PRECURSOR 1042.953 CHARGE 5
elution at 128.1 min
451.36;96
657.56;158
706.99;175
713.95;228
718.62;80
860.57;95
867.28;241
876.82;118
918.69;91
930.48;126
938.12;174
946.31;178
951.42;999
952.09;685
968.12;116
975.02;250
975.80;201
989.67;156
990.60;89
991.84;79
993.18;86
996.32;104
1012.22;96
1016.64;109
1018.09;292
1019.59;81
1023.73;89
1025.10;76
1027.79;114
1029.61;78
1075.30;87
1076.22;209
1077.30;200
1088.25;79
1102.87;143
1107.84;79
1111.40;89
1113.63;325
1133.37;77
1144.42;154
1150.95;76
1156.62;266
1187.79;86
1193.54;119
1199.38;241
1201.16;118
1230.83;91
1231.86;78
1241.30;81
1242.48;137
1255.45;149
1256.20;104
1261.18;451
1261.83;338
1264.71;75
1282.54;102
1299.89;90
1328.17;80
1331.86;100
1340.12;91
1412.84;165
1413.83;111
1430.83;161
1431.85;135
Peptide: [+304.2071]-LDLTLEIQTVGEQENGDEAPGVWM[+15.9949]IPTSDPAANLHPAK[+304.2071]PK[+304.2071] - 0.98
Modifications: a TMTpro tag on the N-terminus, oxidation on M24, a TMTpro tag on K38 and a TMTpro tag on K40
Chemical formula: C212[13C]21H372N52[15N]6O73S
Matched intensity: 39%
Bonds covered: 14 of 39
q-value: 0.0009
Protein's organism: Homo sapiens
Neutral mass: 5209.729 Da
Order not shown by the fragments: L1-L5, G11-Q13, N15-D17, E18-A19, P20-V22, W23-M24, I25-D29, P30-P39
Fragment ions:
451.36;96 (y1)
657.56;158 (?)
706.99;175 (?)
713.95;228 (?)
718.62;80 (?)
860.57;95 (b5)
867.28;241 (?)
876.82;118 (y11^2)
918.69;91 (?)
930.48;126 (?)
938.12;174 (?)
946.31;178 (?)
951.42;999 (y21^3)
952.09;685 (?)
968.12;116 (?)
975.02;250 (?)
975.80;201 (?)
989.67;156 (b6)
990.60;89 (b6 M+1)
991.84;79 (?)
993.18;86 (?)
996.32;104 (?)
1012.22;96 (?)
1016.64;109 (?)
1018.09;292 (y23^3)
1019.59;81 (?)
1023.73;89 (?)
1025.10;76 (?)
1027.79;114 (?)
1029.61;78 (?)
1075.30;87 (?)
1076.22;209 (?)
1077.30;200 (?)
1088.25;79 (?)
1102.87;143 (b7)
1107.84;79 (?)
1111.40;89 (?)
1113.63;325 (y26^3)
1133.37;77 (y16^2)
1144.42;154 (?)
1150.95;76 (?)
1156.62;266 (y27^3)
1187.79;86 (?)
1193.54;119 (?)
1199.38;241 (?)
1201.16;118 (?)
1230.83;91 (b8)
1231.86;78 (b8 M+1)
1241.30;81 (?)
1242.48;137 (?)
1255.45;149 (?)
1256.20;104 (?)
1261.18;451 (y30^3)
1261.83;338 (?)
1264.71;75 (?)
1282.54;102 (?)
1299.89;90 (y18^2)
1328.17;80 (?)
1331.86;100 (b9)
1340.12;91 (?)
1412.84;165 (b10-H2O)
1413.83;111 (b10-H2O M+1)
1430.83;161 (b10)
1431.85;135 (b10 M+1)

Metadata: Material from Homo sapiens was analysed. The sample was digested using trypsin. Acquisition details: instrument Orbitrap Fusion Lumos, fragmentation CID. MS2 resolution: low (0.5 m/z tolerance).